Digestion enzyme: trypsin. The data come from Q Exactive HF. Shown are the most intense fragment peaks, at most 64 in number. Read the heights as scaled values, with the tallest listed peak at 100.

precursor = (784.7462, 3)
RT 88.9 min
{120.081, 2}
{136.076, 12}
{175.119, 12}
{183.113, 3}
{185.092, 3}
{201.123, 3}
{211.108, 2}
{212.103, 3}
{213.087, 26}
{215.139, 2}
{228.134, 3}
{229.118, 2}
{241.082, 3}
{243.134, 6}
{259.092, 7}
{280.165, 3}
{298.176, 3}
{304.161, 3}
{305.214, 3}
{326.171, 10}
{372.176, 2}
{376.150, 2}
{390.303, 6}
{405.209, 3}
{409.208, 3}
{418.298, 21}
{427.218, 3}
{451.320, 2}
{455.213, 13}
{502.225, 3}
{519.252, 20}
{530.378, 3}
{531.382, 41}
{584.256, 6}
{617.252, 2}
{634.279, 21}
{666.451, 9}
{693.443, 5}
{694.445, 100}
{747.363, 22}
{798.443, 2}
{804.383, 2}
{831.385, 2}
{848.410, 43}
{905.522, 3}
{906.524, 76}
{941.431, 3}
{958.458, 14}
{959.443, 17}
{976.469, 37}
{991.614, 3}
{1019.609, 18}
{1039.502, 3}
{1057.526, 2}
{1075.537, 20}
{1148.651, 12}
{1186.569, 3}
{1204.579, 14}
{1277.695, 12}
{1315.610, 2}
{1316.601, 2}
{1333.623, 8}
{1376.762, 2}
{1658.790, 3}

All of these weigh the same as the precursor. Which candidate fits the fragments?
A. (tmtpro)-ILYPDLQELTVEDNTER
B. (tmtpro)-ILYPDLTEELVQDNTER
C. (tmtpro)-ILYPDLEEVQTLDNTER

Selected: C, (tmtpro)-ILYPDLEEVQTLDNTER. Matched ions (b and y): 12 for A, 12 for B and 20 for C.

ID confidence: near certain
Assigned peaks:
  136.076 Imm-Y
  175.119 y1
  185.092 internal PD-CO
  201.123 internal DL-CO
  213.087 internal PD
  215.139 internal TL
  228.134 internal VQ
  229.118 internal DL
  241.082 internal EE-H2O
  243.134 internal LE
  259.092 internal EE
  304.161 y2
  305.214 cleaved tag
  326.171 internal PDL
  372.176 internal LEE
  376.150 internal YPD
  390.303 a1
  405.209 y3
  418.298 b1
  455.213 internal PDLE
  502.225 y4-NH3
  519.252 y4
  531.382 b2
  584.256 internal PDLEE
  617.252 y5-NH3
  634.279 y5
  666.451 a3
  694.445 b3
  747.363 y6
  831.385 y7-NH3
  848.410 y7
  906.524 b5
  958.458 y8-H2O
  959.443 y8-NH3
  976.469 y8
  991.614 a6
  1019.609 b6
  1057.526 y9-H2O
  1075.537 y9
  1148.651 b7
  1186.569 y10-H2O
  1204.579 y10
  1277.695 b8
  1315.610 y11-H2O
  1316.601 y11-NH3
  1333.623 y11
  1376.762 b9
  1658.790 y14